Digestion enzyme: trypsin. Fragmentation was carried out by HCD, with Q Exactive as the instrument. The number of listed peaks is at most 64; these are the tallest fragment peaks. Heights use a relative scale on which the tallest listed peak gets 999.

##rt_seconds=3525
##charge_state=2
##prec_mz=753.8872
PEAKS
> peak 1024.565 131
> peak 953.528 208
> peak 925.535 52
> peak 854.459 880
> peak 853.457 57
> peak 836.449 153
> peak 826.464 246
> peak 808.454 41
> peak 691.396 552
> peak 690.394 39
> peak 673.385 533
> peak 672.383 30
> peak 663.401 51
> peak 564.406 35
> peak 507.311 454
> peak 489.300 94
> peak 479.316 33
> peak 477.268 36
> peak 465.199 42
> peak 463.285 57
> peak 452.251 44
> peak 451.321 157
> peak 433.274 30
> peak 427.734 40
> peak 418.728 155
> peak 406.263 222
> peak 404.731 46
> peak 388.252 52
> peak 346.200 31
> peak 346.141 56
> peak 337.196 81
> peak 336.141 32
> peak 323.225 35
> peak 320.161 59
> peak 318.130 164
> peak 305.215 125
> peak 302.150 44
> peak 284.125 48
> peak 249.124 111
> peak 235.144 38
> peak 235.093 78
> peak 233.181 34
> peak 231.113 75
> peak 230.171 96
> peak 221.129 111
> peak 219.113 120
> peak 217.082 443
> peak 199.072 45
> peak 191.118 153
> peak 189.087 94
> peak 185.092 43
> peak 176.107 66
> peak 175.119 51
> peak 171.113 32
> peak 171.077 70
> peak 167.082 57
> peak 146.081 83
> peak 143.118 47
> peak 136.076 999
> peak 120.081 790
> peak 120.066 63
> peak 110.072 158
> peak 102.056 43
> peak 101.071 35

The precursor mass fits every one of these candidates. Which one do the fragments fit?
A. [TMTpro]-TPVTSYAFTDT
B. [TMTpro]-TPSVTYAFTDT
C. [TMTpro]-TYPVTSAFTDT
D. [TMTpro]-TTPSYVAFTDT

D

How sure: 99%
Peak annotations: y(1)-H2O at 102.056 | y(1) at 120.066 | F immonium at 120.081 | Y immonium at 136.076 | internal VA-CO at 143.118 | internal PS-H2O at 167.082 | internal VA at 171.113 | internal PS at 185.092 | internal AF-CO at 191.118 | y(2)-H2O at 217.082 | internal AF at 219.113 | internal FT-CO at 221.129 | internal FT-H2O at 231.113 | y(2) at 235.093 | internal FT at 249.124 | internal AFT-H2O at 302.150 | whole tag at 305.215 | y(3)-H2O at 318.130 | internal AFT at 320.161 | y(3) at 336.141 | b(1) at 406.263 | y(4)-H2O at 465.199 | a(2) at 479.316 | b(2)-H2O at 489.300 | b(2) at 507.311 | a(4) at 663.401 | b(4)-H2O at 673.385 | b(4) at 691.396 | a(5) at 826.464 | b(5)-H2O at 836.449 | b(5) at 854.459 | a(6) at 925.535 | b(6) at 953.528 | b(7) at 1024.565